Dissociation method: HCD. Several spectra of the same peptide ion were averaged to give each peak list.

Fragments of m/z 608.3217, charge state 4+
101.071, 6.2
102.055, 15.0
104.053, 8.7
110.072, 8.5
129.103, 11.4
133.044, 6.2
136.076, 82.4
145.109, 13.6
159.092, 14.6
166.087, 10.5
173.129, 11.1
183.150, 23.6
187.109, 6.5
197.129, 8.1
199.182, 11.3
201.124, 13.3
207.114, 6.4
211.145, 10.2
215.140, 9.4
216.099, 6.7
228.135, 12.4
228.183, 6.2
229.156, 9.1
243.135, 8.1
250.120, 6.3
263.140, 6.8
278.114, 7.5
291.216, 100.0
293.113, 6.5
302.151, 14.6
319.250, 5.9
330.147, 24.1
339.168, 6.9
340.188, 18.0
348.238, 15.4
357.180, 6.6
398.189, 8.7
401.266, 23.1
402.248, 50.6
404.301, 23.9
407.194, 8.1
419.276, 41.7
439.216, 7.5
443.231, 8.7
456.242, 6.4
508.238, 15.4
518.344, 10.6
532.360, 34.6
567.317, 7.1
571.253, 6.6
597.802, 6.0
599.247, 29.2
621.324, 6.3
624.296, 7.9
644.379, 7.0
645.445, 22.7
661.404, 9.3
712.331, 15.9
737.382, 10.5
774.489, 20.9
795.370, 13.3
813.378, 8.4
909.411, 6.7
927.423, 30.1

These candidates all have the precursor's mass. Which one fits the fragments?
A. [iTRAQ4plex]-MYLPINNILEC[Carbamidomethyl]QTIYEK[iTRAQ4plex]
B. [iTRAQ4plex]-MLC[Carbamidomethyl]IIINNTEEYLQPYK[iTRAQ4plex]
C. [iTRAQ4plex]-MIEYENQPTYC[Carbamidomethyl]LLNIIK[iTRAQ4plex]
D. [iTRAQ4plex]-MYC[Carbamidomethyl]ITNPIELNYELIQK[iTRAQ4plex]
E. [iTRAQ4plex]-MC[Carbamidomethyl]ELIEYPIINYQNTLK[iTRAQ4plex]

Choice D ([iTRAQ4plex]-MYC[Carbamidomethyl]ITNPIELNYELIQK[iTRAQ4plex]).

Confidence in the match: secure, 99%
Matched peaks: y1 at 291.216, imm(Y) at 136.076, y2-NH3 at 402.248, y2 at 419.276, y3 at 532.360, b6 at 927.423, b3 at 599.247, int(PI-CO) at 183.150, y2-H2O at 401.266, y4 at 645.445, y5 at 774.489, int(PIE) at 340.188, b4 at 712.331, imm(E) at 102.055, cleaved tag at 145.109, b5-H2O at 795.370, int(LN) at 228.135, int(PI) at 211.145, int(IT) at 215.140, imm(M) at 104.053, b5 at 813.378, int(IE) at 243.135, int(IT-H2O) at 197.129, int(NY) at 278.114, b2 at 439.216, int(PIELN) at 567.317, int(ELN-H2O) at 339.168, int(TN) at 216.099, b6-H2O at 909.411, a3 at 571.253, int(ELN) at 357.180, int(YE) at 293.113, int(NY-CO) at 250.120, imm(C(cam)) at 133.044, imm(Q) at 101.071